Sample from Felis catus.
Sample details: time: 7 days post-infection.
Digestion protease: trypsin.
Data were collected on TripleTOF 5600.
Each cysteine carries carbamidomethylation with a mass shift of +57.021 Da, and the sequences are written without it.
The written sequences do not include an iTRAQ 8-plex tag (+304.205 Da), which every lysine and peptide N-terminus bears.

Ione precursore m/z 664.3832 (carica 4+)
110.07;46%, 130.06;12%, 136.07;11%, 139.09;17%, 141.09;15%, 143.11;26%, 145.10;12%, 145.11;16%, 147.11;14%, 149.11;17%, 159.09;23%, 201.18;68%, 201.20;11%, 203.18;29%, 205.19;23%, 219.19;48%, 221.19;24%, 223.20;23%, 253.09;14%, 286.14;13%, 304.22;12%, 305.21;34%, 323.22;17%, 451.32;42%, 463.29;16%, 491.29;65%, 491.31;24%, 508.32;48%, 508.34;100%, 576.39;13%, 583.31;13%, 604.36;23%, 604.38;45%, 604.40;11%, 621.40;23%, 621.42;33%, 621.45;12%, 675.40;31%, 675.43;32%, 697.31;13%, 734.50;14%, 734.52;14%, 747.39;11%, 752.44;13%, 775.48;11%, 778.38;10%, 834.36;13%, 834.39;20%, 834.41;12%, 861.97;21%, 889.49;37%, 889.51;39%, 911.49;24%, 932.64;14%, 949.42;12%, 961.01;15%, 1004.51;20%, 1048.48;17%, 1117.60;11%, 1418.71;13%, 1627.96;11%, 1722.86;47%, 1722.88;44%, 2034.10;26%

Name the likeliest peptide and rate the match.
WLAVDHDNVRPDVVLLGK
ID confidence: confident, 99%

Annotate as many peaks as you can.
immonium H at 110.07; immonium W at 159.09; int DH at 253.09; int AVD at 286.14; y1 at 451.32; a1 at 463.29; b1 at 491.29; y2-NH3 at 491.31; y2 at 508.34; a2 at 576.39; b2 at 604.38; y3-NH3 at 604.40; y3 at 621.42; b3 at 675.43; y4 at 734.50; b10-NH3++ at 747.39; b5 at 889.51; b13++ at 911.49; y6 at 932.64; b14++ at 961.01; b12 at 1722.88; b15 at 2034.10